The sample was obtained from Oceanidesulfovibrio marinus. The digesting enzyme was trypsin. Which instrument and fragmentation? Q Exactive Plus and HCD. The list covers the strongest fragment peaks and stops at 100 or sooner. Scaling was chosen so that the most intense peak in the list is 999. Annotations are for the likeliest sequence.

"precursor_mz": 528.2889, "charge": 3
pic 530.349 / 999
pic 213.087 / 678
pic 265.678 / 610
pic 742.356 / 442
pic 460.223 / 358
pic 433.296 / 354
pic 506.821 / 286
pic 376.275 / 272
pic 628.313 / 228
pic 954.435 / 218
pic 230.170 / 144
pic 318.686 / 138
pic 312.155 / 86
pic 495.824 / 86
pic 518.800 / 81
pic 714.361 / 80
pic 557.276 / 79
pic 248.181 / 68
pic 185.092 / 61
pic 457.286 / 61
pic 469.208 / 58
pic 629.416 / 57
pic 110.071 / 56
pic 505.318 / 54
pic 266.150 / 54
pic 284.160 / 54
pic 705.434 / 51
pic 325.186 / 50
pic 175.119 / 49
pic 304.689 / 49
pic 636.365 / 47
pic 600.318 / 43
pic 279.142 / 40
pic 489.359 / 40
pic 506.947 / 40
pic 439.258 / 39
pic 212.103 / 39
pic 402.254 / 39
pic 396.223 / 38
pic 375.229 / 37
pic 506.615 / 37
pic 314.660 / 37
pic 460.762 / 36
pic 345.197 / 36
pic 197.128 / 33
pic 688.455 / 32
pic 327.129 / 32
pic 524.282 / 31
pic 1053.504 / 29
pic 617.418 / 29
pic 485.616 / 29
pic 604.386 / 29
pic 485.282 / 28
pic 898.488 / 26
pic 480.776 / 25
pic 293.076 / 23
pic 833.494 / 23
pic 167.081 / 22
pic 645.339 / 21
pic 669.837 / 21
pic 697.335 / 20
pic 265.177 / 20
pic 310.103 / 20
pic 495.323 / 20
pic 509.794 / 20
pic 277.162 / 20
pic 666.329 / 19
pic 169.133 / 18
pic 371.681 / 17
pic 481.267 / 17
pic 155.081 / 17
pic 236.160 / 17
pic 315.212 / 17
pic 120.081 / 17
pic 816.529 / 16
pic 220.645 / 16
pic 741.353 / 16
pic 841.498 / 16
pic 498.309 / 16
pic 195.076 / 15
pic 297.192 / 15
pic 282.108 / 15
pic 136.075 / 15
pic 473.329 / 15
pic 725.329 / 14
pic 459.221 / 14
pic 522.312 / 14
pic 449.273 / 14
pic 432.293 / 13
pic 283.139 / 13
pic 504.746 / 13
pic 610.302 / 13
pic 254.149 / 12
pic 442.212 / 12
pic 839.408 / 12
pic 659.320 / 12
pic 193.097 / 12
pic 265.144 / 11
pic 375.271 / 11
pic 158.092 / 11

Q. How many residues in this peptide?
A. Peptide length = 11 residues.

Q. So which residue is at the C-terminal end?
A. That is lysine (K).

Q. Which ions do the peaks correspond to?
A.
376.275 → y1
433.296 → y2
530.349 → y3
265.678 → y3(2+)
629.416 → y4
315.212 → y4(2+)
841.498 → y6
345.197 → b1
460.223 → b2
557.276 → b3
628.313 → b4
742.356 → b5
839.408 → b6
954.435 → b7
1053.504 → b8
442.212 → b2-H2O
610.302 → b4-H2O
725.329 → b5-NH3
600.318 → a4
714.361 → a5
155.081 → int. PG
169.133 → int. VP-CO
185.092 → int. DP-CO
197.128 → int. VP
212.103 → int. NP
213.087 → int. DP
254.149 → int. VPG
283.139 → int. PAN
312.155 → int. PDV
327.129 → int. NPD
230.170 → tag ion

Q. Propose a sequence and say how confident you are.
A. (+229.16)-DDPANPDVPGK(+229.16), probability 0.99